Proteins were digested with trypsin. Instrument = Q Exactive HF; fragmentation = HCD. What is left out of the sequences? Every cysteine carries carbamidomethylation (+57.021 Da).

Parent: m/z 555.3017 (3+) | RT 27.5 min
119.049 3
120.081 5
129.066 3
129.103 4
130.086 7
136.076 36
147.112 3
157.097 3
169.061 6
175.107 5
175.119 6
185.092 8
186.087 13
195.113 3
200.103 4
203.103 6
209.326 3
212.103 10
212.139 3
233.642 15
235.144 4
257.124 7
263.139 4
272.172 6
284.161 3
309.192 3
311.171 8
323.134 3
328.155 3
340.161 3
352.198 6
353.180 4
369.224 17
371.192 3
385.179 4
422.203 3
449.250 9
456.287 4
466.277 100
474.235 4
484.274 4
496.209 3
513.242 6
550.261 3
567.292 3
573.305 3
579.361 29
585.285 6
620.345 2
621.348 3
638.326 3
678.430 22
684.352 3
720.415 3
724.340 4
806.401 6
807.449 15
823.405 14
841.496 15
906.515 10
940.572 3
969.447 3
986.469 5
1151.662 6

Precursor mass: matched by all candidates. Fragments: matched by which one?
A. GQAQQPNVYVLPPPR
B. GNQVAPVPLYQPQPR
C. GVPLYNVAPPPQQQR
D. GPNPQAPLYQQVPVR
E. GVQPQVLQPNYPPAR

A - GQAQQPNVYVLPPPR.

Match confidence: high
Identified fragments: imm(Y) (136.08), b2-NH3 (169.06), y1 (175.12), b2 (186.09), internal-PP (195.11), internal-QA (200.10), internal-PN (212.10), y4++ (233.64), internal-VY-CO (235.14), b3 (257.12), internal-VY (263.14), y2 (272.17), internal-PNV (311.17), internal-QPN (340.16), y3-NH3 (352.20), y3 (369.22), b4 (385.18), y4-NH3 (449.25), y4 (466.28), internal-PNVY (474.24), b5 (513.24), internal-PNVYV (573.31), y5 (579.36), y6 (678.43), b7 (724.34), b8 (823.41), y7 (841.50), b9-NH3 (969.45), b9 (986.47), y10 (1151.66)